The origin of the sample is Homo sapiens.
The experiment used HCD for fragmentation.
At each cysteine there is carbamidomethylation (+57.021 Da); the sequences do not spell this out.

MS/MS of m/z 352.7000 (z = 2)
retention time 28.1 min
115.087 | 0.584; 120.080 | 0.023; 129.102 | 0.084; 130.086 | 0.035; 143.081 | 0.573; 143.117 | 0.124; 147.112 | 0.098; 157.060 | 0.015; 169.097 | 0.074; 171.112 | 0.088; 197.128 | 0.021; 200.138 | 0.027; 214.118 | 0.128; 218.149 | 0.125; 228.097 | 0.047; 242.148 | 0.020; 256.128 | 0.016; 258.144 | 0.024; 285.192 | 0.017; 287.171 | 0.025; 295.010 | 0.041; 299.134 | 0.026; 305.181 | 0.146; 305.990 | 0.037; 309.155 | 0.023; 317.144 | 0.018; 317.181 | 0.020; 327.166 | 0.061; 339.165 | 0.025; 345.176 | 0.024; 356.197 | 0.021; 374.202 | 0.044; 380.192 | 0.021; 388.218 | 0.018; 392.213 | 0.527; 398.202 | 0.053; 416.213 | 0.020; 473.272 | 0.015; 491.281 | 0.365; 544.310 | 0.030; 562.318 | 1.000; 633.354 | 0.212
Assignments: 147.11 -> y1 +K | 218.15 -> y2 +A | 305.18 -> y3 +S | 392.21 -> y4 +S | 491.28 -> y5 +V | 562.32 -> y6 +A | 633.35 -> y7 +A | 317.18 -> y7²⁺ | 143.08 -> b2 +AA | 214.12 -> b3 +A | 129.10 -> y1-H2O | 130.09 -> y1-NH3 | 200.14 -> y2-H2O | 287.17 -> y3-H2O | 374.20 -> y4-H2O | 473.27 -> y5-H2O | 544.31 -> y6-H2O | 115.09 -> a2 | 143.12 -> internal-AV-CO | 171.11 -> internal-AV | 242.15 -> internal-AAV | 258.14 -> internal-AVS | 345.18 -> internal-AVSS
Putative peptide: AAAVSSAK - 0.99
Calculated mass: 703.3865 Da
Error: -1.4 ppm
Species: Homo sapiens
Observed mass: 703.385 Da
Residues the ladder does not order: none